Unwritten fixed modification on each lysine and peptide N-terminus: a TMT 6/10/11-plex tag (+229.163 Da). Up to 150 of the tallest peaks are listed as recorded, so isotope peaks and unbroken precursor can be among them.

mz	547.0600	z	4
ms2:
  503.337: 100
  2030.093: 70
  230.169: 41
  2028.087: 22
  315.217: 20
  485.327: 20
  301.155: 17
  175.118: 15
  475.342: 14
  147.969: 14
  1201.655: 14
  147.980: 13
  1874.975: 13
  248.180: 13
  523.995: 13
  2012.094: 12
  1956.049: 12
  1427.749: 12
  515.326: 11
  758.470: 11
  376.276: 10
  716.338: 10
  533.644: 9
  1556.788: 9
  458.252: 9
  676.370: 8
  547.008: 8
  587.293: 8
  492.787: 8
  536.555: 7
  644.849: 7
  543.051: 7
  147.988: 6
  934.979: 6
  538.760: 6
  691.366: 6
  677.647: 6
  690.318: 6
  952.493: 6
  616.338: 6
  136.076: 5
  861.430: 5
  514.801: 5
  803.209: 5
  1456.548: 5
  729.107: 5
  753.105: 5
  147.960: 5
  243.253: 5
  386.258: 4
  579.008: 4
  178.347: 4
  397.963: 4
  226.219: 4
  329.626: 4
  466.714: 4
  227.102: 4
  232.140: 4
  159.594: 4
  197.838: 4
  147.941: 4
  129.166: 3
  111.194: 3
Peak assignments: 175.118 y1 +R, 315.217 y3^2 +PK, 758.470 y4 +E, 492.787 y6^2 +PE, 533.644 y9^3 +EQK, 458.252 b3 +GNG, 587.293 b4 +E, 716.338 b5 +E, 1201.655 b7 +QK, 1427.749 b9 +PE, 1556.788 b10 +E, 230.169 tag ion
Peptide: GNGEEQKPEEPKR
Estimated probability: 99%
Elemental formula: C85[13C]12H160N23[15N]3O30; Calculated mass: 2184.2107 Da; Matched intensity: 23%; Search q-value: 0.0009; Order not shown by the fragments: G1-G3, Q6-K7, P8-E9, P11-K12

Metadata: The sample analysed here came from Canis lupus familiaris. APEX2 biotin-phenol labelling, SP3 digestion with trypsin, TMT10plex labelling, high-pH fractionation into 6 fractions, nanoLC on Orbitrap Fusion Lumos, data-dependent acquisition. The sample: strain: MDCK-II. Enzyme used for proteolysis: trypsin. What were the spectra measured on? Orbitrap Fusion Lumos.